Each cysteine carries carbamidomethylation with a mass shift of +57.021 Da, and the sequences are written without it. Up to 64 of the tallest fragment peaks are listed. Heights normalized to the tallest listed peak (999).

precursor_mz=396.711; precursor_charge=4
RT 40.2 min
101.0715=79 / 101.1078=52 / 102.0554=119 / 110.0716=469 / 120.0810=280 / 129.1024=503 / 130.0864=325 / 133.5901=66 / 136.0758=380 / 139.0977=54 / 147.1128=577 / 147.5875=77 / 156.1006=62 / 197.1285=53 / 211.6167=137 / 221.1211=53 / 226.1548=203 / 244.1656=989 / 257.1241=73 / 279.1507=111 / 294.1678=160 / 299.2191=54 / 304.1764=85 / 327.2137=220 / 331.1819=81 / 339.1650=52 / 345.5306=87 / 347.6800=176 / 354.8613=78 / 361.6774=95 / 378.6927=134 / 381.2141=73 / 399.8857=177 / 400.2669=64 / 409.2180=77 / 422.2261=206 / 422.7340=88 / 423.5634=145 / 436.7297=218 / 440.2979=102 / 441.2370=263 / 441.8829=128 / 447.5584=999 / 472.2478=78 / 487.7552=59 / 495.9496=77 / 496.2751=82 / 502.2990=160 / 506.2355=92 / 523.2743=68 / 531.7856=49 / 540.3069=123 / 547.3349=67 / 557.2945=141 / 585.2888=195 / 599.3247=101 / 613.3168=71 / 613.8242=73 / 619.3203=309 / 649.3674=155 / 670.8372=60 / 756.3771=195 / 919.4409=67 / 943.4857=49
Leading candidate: RHQYHIRAYDPK (99%)
Mods: none
Molecular formula: C71H106N24O18
Bonds covered: 10 of 11
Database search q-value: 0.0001
Protein: Glutamine synthetase (GLUL, P15104)
Protein's organism: Homo sapiens
Measured neutral mass: 1582.815 Da
Residues whose order the peaks leave open: R1-H2
Ion assignments: 101.0715: imm. Q | 101.1078: imm. K | 110.0716: imm. H | 129.1024: y1-H2O | 130.0864: y1-NH3 | 136.0758: imm. Y | 147.1128: y1 | 147.5875: b2++ | 211.6167: b3++ | 226.1548: y2-H2O | 244.1656: y2 | 279.1507: b6+++ | 294.1678: b2 | 331.1819: b7+++ | 354.8613: b8+++ | 361.6774: b5++ | 409.2180: b9+++ | 422.2261: b3 | 422.7340: y7-H2O++ | 447.5584: b10+++ | 487.7552: b7-NH3++ | 496.2751: b7++ | 506.2355: int. RAYD | 523.2743: b8-NH3++ | 531.7856: b8++ | 557.2945: a4 | 585.2888: b4 | 613.3168: b9++ | 613.8242: b9++ 13C | 670.8372: b10++
Probable co-eluting peptide: FRHVFGQAVK (3+), giving 304.1764: b2 | 441.2370: b3 | 502.2990: y5 | 540.3069: b4 | 649.3674: y6 | 943.4857: b8

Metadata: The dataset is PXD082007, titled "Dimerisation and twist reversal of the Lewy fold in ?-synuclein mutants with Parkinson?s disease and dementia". Organism(s): Homo sapiens. Sample conditions: material: brain; extract: sarkosyl-insoluble fraction; method: label-free LC-MS/MS, Q Exactive Plus. Protease for the digest: trypsin. Fragmentation was done with HCD.